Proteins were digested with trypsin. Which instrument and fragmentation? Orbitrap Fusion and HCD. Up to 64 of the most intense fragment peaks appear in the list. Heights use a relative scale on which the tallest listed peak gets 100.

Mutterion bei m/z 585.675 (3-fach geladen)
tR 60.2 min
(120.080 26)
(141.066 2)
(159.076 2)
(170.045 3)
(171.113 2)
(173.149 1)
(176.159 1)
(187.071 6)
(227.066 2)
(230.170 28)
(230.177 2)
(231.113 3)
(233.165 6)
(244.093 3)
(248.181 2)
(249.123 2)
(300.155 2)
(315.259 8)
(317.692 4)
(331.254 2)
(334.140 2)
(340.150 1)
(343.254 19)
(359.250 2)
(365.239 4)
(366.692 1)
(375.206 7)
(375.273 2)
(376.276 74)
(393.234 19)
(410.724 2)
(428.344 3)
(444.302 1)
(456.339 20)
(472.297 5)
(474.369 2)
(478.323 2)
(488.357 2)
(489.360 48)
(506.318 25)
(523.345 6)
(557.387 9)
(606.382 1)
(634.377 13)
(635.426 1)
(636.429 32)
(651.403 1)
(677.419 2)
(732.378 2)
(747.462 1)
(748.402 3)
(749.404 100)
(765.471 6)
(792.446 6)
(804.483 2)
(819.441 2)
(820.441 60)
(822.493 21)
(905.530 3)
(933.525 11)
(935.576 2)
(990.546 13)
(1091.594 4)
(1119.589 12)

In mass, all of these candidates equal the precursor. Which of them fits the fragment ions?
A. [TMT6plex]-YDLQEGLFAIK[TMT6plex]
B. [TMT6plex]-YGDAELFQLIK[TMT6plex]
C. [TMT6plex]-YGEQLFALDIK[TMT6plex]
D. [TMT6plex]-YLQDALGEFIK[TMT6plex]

Final answer: D, [TMT6plex]-YLQDALGEFIK[TMT6plex].

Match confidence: 99%
Assignments: 376.28 = y1, 489.36 = y2, 636.43 = y3, 765.47 = y4, 822.49 = y5, 935.58 = y6, 393.23 = b1, 506.32 = b2, 634.38 = b3, 749.40 = b4, 820.44 = b5, 933.53 = b6, 990.55 = b7, 1119.59 = b8, 359.25 = y1-NH3, 747.46 = y4-H2O, 804.48 = y5-H2O, 732.38 = b4-NH3, 365.24 = a1, 478.32 = a2, 606.38 = a3, 792.45 = a5, 905.53 = a6, 1091.59 = a8, 159.08 = int DA-CO, 171.11 = int LG, 187.07 = int DA, 244.09 = int QD, 300.16 = int DAL, 334.14 = int GEF, 120.08 = immonium F, 230.17 = whole tag